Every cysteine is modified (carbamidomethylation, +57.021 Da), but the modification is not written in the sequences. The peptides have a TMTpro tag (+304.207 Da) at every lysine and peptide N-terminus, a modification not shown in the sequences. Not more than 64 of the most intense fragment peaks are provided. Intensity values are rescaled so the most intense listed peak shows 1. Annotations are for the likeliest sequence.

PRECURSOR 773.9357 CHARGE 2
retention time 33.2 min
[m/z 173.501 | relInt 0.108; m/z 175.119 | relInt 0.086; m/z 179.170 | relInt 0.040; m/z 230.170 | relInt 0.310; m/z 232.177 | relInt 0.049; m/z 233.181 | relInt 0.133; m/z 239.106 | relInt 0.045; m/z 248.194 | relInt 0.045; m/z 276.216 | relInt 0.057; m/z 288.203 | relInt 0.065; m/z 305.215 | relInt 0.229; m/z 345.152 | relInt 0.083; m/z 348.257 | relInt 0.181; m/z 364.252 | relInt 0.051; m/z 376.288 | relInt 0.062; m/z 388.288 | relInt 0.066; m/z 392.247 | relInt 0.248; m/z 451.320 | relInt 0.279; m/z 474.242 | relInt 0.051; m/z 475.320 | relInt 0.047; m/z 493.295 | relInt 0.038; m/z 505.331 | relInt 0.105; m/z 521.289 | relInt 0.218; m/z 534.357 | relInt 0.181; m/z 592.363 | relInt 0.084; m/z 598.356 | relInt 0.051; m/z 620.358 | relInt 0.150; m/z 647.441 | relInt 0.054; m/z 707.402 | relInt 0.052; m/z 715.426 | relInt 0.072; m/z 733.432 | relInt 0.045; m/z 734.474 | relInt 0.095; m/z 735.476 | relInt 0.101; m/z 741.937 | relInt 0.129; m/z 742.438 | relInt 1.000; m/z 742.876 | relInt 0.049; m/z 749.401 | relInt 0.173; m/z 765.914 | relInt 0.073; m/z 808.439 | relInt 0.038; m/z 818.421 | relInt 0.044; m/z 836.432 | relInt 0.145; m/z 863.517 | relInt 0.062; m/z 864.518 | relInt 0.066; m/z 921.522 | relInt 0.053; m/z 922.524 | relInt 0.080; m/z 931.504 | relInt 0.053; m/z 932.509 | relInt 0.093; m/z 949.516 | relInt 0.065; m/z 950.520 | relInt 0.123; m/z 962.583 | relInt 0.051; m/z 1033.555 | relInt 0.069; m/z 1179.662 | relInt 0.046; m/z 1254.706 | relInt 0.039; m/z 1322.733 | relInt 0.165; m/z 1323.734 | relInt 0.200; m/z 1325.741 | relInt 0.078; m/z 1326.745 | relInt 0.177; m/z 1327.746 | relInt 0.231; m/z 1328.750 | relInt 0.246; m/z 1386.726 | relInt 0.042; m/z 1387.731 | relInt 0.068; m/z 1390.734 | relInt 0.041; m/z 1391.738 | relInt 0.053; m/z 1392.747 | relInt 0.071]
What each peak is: 451.320 (y1 +K), 598.356 (y2 +M(+15.99)), 392.247 (b1 +S), 521.289 (b2 +E), 620.358 (b3 +V), 749.401 (b4 +E), 836.432 (b5 +S), 949.516 (b6 +L), 534.357 (y2-CH4SO), 647.441 (y3-CH4SO), 734.474 (y4-CH4SO), 863.517 (y5-CH4SO), 962.583 (y6-CH4SO), 818.421 (b5-H2O), 931.504 (b6-H2O), 364.252 (a1), 493.295 (a2), 592.363 (a3), 808.439 (a5), 921.522 (a6), 741.937 (parent-CH4SO 2+), 305.215 (cleaved tag), 864.518 (y5-CH4SO isotope)
Top hit: SEVESLM(+15.99)K
Confidence: very strong
Formula: C54[13C]14H117N11[15N]4O22S; Explained intensity: 35%; Cleavages seen: 7 of 7; Source protein: Rho GTPase-activating protein 26 (Arhgap26, A0A8I6APL5); Protein positions: 244-251; Order taken from the database: none

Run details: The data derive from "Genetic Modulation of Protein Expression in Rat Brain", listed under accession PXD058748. Sampled organism(s): Rattus norvegicus. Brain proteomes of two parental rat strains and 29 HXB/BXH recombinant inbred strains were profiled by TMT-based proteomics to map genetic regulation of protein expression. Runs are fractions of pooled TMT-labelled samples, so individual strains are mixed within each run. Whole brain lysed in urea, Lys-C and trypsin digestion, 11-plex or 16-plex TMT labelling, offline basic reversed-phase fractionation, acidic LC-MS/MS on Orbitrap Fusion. The sample: material: whole brain. Enzyme: trypsin. Spectra were acquired by HCD fragmentation; the instrument was Orbitrap Fusion.